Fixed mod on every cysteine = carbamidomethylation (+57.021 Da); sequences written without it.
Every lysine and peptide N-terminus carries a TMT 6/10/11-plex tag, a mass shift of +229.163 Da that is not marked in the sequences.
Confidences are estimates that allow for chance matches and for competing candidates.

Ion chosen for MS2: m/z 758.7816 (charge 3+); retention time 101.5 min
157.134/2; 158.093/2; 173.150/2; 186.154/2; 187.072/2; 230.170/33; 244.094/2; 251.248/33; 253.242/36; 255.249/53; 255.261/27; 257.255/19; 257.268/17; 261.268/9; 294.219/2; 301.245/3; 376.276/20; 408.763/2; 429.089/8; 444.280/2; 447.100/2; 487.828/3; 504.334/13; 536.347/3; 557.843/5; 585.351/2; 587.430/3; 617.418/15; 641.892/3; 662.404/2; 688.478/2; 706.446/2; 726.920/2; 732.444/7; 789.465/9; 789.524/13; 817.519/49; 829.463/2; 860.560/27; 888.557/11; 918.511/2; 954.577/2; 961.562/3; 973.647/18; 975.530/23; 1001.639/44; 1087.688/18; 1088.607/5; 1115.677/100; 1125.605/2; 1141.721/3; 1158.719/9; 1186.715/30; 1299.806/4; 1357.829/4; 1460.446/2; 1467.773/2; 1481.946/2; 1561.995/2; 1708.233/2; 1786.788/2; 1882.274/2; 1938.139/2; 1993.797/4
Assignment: KTEAINALGEGDLQK
Est. probability: 99%
Alternatives: n/a
Molecular formula: C91[13C]12H175N22[15N]3O31
Error: +1.3 ppm
Explained intensity: 64%
Bonds covered: 14 of 14
From protein: ST13 Hsp70 interacting protein (A0A3Q2E096)
Neutral mass: 2273.323 Da
Order not fixed by the main ion series: none
Peak assignments: 187.072 -> int GE, 230.170 -> cleaved tag, 244.094 -> int GEG, 294.219 -> b1^2, 376.276 -> y1, 504.334 -> y2, 585.351 -> b7-NH3^2, 587.430 -> b1, 617.418 -> y3, 641.892 -> b8-NH3^2, 688.478 -> b2, 732.444 -> y4, 789.465 -> y5, 789.524 -> a3, 817.519 -> b3, 829.463 -> b12^2, 860.560 -> a4, 888.557 -> b4, 918.511 -> y6, 973.647 -> a5, 975.530 -> y7, 1001.639 -> b5, 1087.688 -> a6, 1088.607 -> y8, 1115.677 -> b6, 1158.719 -> a7, 1186.715 -> b7, 1299.806 -> b8

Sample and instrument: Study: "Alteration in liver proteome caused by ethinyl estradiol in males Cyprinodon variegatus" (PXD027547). Species: Cyprinodon variegatus. Experimental condition: run type: fraction series; material: liver; sex: male; TMT mix: 5 ethinyl estradiol 100 ng/L pools and 5 solvent control (DMSO) pools; time: 7 days exposure. The protease used was trypsin. Data acquired on LTQ Orbitrap Elite.